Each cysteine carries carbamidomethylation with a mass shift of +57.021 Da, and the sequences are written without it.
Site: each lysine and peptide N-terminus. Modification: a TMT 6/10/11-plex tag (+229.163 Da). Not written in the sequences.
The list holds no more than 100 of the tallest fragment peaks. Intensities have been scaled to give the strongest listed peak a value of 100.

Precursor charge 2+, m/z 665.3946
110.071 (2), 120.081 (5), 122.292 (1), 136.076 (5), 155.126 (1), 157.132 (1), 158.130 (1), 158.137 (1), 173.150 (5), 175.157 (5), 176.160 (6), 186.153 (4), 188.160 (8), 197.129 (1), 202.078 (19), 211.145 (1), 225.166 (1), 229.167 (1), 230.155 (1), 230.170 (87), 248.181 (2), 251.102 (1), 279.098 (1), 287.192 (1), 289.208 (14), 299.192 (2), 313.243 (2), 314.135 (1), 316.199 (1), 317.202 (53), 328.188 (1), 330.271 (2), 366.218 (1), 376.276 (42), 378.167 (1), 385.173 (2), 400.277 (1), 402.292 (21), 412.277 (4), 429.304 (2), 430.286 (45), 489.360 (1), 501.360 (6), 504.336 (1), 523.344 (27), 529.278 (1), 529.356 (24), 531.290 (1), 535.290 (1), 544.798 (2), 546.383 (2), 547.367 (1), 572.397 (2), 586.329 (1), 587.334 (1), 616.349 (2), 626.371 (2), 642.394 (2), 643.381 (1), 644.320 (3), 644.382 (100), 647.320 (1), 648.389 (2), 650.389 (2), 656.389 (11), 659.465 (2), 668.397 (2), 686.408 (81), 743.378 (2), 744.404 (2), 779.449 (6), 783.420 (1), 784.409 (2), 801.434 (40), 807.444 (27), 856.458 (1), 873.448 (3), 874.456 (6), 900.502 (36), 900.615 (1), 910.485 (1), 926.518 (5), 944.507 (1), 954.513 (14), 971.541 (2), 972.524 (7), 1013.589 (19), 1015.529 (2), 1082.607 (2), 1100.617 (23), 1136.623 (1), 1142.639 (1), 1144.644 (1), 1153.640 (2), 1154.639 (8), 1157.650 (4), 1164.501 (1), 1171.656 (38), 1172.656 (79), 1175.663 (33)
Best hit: SIVDYFK
Confidence: 99%
Next best: none close
Formula: C58[13C]8H102N10[15N]2O16
Share of listed intensity explained: 67%
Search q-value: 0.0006
Measured neutral mass: 1328.775 Da
Labelled peaks:
mz,ion
120.081,imm F
136.076,imm Y
230.170,whole tag
251.102,int(DY-CO)
279.098,int(DY)
289.208,a1
317.202,b1
328.188,int(IVD)
376.276,y1
378.167,int(VDY)
402.292,a2
412.277,b2-H2O
430.286,b2
501.360,a3
523.344,y2
529.356,b3
626.371,b4-H2O
644.382,b4
656.389,p-H2O++
668.397,y3-H2O
686.408,y3
779.449,a5
783.420,y4-H2O
784.409,y4-NH3
801.434,y4
807.444,b5
900.502,y5
926.518,a6
954.513,b6
1013.589,y6

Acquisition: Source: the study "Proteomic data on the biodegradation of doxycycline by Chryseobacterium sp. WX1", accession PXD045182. The sample was obtained from Chryseobacterium sp. P567. Experimental condition: strain: WX1; material: cells; time: 24 h; medium: doxycycline degradation medium. Protease used: trypsin. The measurements used Orbitrap Exploris 480 as the mass spectrometer and HCD for fragmentation.